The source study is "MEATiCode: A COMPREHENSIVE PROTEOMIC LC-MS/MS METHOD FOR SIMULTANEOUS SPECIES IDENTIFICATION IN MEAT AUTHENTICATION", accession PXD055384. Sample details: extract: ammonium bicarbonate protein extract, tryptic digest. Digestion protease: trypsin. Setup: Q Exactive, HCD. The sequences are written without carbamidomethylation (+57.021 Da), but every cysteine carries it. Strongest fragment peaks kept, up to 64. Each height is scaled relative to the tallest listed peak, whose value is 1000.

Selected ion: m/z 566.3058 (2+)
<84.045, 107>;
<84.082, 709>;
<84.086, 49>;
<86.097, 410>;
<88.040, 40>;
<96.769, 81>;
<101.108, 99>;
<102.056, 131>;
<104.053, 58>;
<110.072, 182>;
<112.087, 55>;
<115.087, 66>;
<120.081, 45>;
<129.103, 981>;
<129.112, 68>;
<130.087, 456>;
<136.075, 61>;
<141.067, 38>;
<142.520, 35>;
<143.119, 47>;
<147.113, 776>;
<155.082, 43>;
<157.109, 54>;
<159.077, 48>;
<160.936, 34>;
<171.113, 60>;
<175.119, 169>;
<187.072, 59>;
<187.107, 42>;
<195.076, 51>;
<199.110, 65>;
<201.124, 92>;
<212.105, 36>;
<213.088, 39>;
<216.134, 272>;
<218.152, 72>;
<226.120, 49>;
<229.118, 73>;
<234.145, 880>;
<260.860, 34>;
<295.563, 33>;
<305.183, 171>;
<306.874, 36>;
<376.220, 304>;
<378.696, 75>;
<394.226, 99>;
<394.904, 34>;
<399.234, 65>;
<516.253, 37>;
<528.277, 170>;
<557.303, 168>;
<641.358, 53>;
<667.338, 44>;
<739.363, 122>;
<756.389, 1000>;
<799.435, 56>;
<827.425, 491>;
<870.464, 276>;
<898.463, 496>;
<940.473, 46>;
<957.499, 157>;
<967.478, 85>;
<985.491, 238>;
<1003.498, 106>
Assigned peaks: [(84.045, "imm(E-18)"), (84.082, "imm(K-17)"), (86.097, "imm(L/I)"), (88.040, "imm(D)"), (101.108, "imm(K)"), (102.056, "imm(E)"), (112.087, "imm(R-17)"), (129.103, "y1-18"), (129.112, "a1"), (130.087, "y1-17"), (141.067, "int. AS-18"), (147.113, "y1"), (159.077, "int. AS"), (187.072, "int. DA"), (201.124, "int. LD-28"), (216.134, "y2-18"), (229.118, "int. LD"), (234.145, "y2"), (305.183, "y3"), (376.220, "y4"), (378.696, "b6^2"), (399.234, "b3"), (528.277, "b4"), (557.303, "precursor-18^2"), (641.358, "b5"), (739.363, "b6-17"), (756.389, "b6"), (799.435, "a7"), (827.425, "b7"), (870.464, "a8"), (898.463, "b8"), (957.499, "y9-18"), (967.478, "b9-18"), (985.491, "b9")]
Match: RLEELDAASK
Probability: 99%
Elemental formula: C47H82N14O18
Theoretical neutral mass: 1130.5932 Da
Error: +3.4 ppm
Intensity explained: 84%
Backbone bonds with an ion: 7 of 9
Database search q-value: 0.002